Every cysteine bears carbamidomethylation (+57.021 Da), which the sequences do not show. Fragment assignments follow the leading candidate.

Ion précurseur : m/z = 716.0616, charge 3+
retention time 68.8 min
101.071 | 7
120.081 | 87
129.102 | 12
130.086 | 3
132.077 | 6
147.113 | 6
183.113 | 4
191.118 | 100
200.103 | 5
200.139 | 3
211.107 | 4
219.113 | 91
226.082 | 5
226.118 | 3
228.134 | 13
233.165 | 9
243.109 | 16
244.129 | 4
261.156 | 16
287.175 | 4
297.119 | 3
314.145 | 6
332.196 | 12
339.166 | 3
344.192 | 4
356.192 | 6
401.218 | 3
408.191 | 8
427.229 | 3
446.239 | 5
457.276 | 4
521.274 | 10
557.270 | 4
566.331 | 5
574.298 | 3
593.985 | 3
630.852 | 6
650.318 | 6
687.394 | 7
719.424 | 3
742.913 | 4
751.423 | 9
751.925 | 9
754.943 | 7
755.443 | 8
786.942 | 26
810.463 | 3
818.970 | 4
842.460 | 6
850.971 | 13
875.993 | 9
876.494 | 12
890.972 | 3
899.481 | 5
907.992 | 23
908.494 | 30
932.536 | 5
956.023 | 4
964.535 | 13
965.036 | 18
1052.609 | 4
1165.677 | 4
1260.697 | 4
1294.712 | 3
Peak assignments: 101.071 Q immonium; 120.081 F immonium; 129.102 y1-H2O; 130.086 y1-NH3; 147.113 y1; 191.118 a2; 200.103 QA internal; 200.139 LN-CO internal; 219.113 b2; 228.134 LN internal; 243.109 NQ internal; 244.129 y2-NH3; 261.156 y2; 314.145 NQA internal; 332.196 b3; 344.192 y3-CH4SO; 356.192 LNQ internal; 408.191 y3; 427.229 LNQA internal; 446.239 b4; 457.276 y4-CH4SO; 521.274 y4; 557.270 b5-NH3; 566.331 y9^2+; 574.298 b5; 630.852 y10^2+; 650.318 y5; 687.394 y11^2+; 719.424 y12-CH4SO^2+; 742.913 y12-NH3^2+; 751.423 y12^2+; 751.925 y12^2+ iso1; 754.943 y13-CH4SO^2+; 755.443 y13-CH4SO^2+ iso1; 786.942 y13^2+; 818.970 y14-CH4SO^2+; 842.460 y14-NH3^2+; 850.971 y14^2+; 875.993 y15-CH4SO^2+; 876.494 y15-CH4SO^2+ iso1; 899.481 y15-NH3^2+; 907.992 y15^2+; 908.494 y15^2+ iso1; 932.536 y16-CH4SO^2+; 956.023 y16-NH3^2+; 964.535 y16^2+; 965.036 y16^2+ iso1; 1260.697 y10
Likeliest peptide: AFLNQAQIEVRLLELM(+15.99)NK
How sure: secure
Theoretical neutral mass: 2145.1616 Da
Error: +0.6 ppm
Order taken from the database: A1-F2, V10-L13

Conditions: Organism(s): Homo sapiens. Sample details: material: cells; method: Q Exactive LC-MS/MS. The technique used to fragment the peptides was HCD.